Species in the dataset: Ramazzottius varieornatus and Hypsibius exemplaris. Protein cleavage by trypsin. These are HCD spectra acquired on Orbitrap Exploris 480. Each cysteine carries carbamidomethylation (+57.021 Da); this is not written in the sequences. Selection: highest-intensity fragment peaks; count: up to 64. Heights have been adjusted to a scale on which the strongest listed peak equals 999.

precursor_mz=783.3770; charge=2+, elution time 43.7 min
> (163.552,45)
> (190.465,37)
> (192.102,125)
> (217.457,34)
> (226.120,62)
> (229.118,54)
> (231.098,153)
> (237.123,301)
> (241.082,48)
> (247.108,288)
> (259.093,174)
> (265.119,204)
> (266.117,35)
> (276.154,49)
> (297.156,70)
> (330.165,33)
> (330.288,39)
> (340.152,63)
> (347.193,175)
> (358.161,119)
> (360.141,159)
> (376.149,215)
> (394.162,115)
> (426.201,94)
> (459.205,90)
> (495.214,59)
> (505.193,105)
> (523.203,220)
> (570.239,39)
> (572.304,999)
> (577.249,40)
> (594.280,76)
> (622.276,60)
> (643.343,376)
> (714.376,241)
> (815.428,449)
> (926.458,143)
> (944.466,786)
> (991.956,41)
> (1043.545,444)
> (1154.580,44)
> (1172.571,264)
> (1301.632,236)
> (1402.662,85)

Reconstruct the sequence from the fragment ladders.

Precursor: m/z 783.3770; charge: 2+; neutral mass: 1564.739 Da.

y ions in order from the C-terminus, measured from water plus a proton (19.018):
y2 276.154: +257.136 = maybe A + W, or E + K, or R + T; order not shown
y3 347.193: +71.039 = A
y5 572.304: +225.111 = maybe P + Q; order not shown
y6 643.343: +71.039 = A
y7 714.376: +71.033 = A
y8 815.428: +101.052 = T
y9 944.466: +129.038 = E
y10 1043.545: +99.079 = V
y11 1172.571: +129.026 = E
y12 1301.632: +129.061 = E
y13 1402.662: +101.030 = T
End of the y ladder to MH+: 163.08 = Y

Take a proton (1.007) as the start and read the b series from the N-terminus:
b2 265.119: +264.112 = maybe T + Y; order not shown
b3 394.162: +129.043 = E
b4 523.203: +129.041 = E
b5 622.276: +99.073 = V

Together the steps give YTEEVETAA<225.111>A<257.136>, with each open stretch written as its mass.

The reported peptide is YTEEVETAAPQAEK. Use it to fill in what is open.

PQ accounts for the 225.111 gap (calc. 225.111).
EK accounts for the 257.136 gap (calc. 257.138).
Calculated mass 1564.726 Da; observed 1564.739 Da.

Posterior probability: 90%
Assigned peaks:
internal-PQ	226.120
internal-EV	229.118
internal-TE	231.098
a2	237.123
internal-EE-H2O	241.082
b2-H2O	247.108
internal-EE	259.093
b2	265.119
y2	276.154
internal-APQ	297.156
y3-NH3	330.165
internal-EEV-H2O	340.152
y3	347.193
internal-EEV	358.161
internal-TEE	360.141
b3-H2O	376.149
b3	394.162
internal-PQAE	426.201
b4-H2O	505.193
b4	523.203
y5	572.304
a5	594.280
b5	622.276
y6	643.343
y7	714.376
y8	815.428
y9-H2O	926.458
y9	944.466
y10	1043.545
y11-H2O	1154.580
y11	1172.571
y12	1301.632
y13	1402.662